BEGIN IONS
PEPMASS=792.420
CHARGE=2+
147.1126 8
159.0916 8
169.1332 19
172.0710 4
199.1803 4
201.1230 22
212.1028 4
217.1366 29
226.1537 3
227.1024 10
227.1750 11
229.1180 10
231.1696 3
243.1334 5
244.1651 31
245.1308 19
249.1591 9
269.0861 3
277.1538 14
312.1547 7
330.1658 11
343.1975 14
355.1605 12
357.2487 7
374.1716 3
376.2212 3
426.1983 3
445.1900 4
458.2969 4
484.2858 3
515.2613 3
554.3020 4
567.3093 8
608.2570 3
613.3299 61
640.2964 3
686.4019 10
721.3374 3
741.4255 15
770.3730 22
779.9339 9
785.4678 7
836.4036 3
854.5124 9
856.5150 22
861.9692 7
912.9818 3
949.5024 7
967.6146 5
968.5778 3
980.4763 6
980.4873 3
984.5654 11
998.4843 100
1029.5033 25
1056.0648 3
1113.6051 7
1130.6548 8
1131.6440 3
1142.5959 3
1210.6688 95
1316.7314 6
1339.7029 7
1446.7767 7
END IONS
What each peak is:
mz,ion
147.1126,y1 +K
244.1651,y2 +P
357.2487,y3 +L
458.2969,y4 +T
686.4019,y6 +DL
785.4678,y7 +V
856.5150,y8 +A
984.5654,y9 +Q
1113.6051,y10 +E
1210.6688,y11 +P
1339.7029,y12 +E
245.1308,b2 +LM
374.1716,b3 +E
226.1537,y2-H2O
217.1366,a2
312.1547,DLT-H2O internal
330.1658,DLT internal
355.1605,PEQ internal
426.1983,PEQA internal
Putative peptide: LMEPEQAVDLTLPK
P(correct): 99%
PTMs: none; Elemental formula: C70H118N16O23S; Bonds covered: 11 of 13; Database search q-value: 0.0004; Neutral mass: 1582.825 Da

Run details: Sample source (organism): Homo sapiens. The sample: strain: LS174T; material: colon epithelial cell line. The proteins underwent trypsin digestion. Run on Q Exactive. Charge deconvolution was applied to those fragments whose charge was readable.